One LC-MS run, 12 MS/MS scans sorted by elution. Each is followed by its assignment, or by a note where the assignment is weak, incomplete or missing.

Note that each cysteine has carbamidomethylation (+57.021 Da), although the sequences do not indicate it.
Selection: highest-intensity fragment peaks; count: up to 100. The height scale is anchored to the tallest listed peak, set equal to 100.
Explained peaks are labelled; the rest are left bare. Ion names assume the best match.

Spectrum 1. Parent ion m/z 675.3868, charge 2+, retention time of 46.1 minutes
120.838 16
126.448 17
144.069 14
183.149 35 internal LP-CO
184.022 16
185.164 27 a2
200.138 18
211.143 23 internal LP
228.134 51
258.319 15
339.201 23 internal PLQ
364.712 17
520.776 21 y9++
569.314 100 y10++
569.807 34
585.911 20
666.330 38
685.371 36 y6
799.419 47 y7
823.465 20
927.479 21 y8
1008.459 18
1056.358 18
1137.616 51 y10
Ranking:
1. VLPLQNPNNGKR	high, 90%
Monoisotopic mass: 1348.7575 Da; Mass error: +1.1 ppm; Intensity explained: 55%; Backbone bonds with an ion: 5 of 11; Order taken from the database: V1-L2, P7-R12

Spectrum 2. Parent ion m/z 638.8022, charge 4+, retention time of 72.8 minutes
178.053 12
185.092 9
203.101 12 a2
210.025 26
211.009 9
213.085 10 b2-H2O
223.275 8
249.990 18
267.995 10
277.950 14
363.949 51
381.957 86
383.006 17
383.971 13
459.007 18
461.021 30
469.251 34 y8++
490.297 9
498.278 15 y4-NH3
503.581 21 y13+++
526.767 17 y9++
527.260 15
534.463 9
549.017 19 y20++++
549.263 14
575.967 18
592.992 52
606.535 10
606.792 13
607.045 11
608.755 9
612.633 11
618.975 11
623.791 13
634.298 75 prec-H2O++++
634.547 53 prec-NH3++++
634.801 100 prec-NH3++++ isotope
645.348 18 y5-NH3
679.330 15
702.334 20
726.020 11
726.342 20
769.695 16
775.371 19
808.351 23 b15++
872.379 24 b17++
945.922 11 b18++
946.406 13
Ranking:
1. ETEAAAERADRANDDAGFFSRPR	low, 60%

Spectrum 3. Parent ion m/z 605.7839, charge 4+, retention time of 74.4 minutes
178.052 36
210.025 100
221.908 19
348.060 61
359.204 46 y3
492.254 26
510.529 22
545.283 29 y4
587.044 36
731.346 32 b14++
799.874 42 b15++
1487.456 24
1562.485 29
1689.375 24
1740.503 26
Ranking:
1. AAERAVYDEEGRGGHNYWPSR	low, 60%

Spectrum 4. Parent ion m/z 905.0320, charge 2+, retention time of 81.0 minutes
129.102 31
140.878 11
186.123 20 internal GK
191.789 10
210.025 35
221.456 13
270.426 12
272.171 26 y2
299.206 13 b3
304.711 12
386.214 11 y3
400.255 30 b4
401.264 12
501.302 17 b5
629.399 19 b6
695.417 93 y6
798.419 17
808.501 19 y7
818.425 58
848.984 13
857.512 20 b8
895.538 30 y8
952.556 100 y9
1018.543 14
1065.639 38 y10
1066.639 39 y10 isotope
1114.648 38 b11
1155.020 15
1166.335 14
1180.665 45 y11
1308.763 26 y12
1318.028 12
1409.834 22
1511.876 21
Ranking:
1. LGKTTKDLGSIPIVNPR	very high, 99%
Monoisotopic mass: 1808.0520 Da; Mass error: -1.4 ppm; Intensity explained: 65%; Backbone bonds with an ion: 11 of 16; Order taken from the database: L1-K3, P12-V14, P16-R17

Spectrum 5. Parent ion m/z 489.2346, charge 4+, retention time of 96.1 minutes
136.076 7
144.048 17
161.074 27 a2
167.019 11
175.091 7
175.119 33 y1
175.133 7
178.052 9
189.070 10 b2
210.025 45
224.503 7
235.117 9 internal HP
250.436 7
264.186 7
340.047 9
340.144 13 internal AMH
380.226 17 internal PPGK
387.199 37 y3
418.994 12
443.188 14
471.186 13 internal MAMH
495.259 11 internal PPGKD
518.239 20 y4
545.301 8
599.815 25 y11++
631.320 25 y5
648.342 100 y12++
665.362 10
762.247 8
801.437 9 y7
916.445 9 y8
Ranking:
1. GMMAMHPPGKDGLLMPDR	very high, 99%
Monoisotopic mass: 1952.9093 Da; Mass error: -0.0 ppm; Intensity explained: 66%; Backbone bonds with an ion: 9 of 17; Order taken from the database: G1-M2, M3-H6, P8-K10, G12-L13, P16-D17

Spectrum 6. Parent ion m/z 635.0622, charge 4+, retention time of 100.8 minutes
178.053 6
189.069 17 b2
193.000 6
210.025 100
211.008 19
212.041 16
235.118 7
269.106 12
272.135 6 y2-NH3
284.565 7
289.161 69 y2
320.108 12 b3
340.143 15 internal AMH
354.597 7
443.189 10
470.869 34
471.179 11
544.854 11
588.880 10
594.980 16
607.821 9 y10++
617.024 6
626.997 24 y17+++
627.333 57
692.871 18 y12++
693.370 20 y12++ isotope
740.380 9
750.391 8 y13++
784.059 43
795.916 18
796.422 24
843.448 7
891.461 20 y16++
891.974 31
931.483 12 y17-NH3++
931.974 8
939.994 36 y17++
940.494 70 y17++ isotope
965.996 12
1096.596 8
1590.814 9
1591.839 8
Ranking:
1. GMMAMHPPGKDGLLMPDRVVDNR	high, 90%
Monoisotopic mass: 2536.2171 Da; Mass error: +1.0 ppm; Intensity explained: 40%; Backbone bonds with an ion: 8 of 22; Order taken from the database: G1-M2, A4-H6, P8-K10, G12-L13, L14-D21, N22-R23

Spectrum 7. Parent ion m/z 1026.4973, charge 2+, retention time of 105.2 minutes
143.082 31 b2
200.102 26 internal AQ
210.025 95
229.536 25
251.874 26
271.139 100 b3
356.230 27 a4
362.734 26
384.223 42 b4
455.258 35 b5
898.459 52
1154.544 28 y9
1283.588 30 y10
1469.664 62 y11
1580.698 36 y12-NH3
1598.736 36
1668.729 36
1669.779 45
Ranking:
1. AAQLAQWEYEMQAQEKK	high, 90%
Monoisotopic mass: 2050.9782 Da; Mass error: +0.9 ppm; Intensity explained: 55%; Backbone bonds with an ion: 7 of 16; Order taken from the database: Y9-K17

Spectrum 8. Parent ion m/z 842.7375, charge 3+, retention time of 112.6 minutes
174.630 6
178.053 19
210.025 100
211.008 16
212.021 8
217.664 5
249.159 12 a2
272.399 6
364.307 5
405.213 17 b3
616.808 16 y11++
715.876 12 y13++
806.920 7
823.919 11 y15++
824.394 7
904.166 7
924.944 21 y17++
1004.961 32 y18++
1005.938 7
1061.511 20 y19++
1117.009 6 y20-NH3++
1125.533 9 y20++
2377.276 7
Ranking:
1. YLQLCSDTDVVPGNFRQESAAR	high, 90%
Monoisotopic mass: 2525.1969 Da; Mass error: -2.5 ppm; Intensity explained: 44%; Backbone bonds with an ion: 7 of 21; Order taken from the database: Y1-L2, S6-D7, T8-D9, P12-R22

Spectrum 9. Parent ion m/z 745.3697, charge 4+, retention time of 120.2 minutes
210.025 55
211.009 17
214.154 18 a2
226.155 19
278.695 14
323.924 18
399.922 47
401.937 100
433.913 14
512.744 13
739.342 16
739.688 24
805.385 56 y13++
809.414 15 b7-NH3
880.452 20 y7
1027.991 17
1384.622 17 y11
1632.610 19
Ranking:
1. QLINKNDVDITDPKWTGCSFEQLEK	low, 60%

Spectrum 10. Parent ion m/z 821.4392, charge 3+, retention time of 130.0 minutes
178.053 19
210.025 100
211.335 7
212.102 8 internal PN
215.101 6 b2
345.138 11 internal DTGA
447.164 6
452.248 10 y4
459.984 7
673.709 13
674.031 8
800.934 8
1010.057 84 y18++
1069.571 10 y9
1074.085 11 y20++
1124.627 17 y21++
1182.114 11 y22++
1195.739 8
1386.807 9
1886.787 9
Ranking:
1. VDTGAPNIVSRSPVNYNLLTGFK	high, 90%
Monoisotopic mass: 2461.2965 Da; Mass error: -0.3 ppm; Intensity explained: 46%; Backbone bonds with an ion: 6 of 22; Order taken from the database: G4-A5, P6-V14, N15-L19, T20-K23

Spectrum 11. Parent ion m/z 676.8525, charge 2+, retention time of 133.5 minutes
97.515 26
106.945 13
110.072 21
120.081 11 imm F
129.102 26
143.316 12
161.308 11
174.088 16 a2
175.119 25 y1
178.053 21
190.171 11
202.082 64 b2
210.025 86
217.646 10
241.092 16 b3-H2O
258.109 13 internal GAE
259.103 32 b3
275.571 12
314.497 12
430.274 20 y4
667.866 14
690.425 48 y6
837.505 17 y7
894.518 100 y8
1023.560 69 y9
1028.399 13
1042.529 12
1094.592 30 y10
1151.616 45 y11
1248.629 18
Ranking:
1. NSGAEGFFLAALR	very high, 99%
Monoisotopic mass: 1351.6884 Da; Mass error: +1.5 ppm; Intensity explained: 61%; Backbone bonds with an ion: 8 of 12; Order taken from the database: N1-S2, F8-L9, A10-L12

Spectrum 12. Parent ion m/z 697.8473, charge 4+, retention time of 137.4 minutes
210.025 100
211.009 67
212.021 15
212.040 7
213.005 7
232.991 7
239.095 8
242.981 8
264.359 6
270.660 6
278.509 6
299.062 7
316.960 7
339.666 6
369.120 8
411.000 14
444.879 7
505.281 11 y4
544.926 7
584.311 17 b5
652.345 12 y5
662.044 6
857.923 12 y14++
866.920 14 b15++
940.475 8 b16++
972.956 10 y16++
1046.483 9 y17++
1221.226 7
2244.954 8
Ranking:
1. QDRLAIFDDVVRSCGFEQFLNMK	high, 90%
Monoisotopic mass: 2787.3473 Da; Mass error: +4.6 ppm; Intensity explained: 23%; Backbone bonds with an ion: 8 of 22; Order taken from the database: Q1-A5, V10-G15, E17-Q18, L20-K23

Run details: Species in the dataset: Leishmania tarentolae and Trypanosoma cruzi cruzi. Peptides were produced with trypsin as the protease. Instrument used: Q Exactive.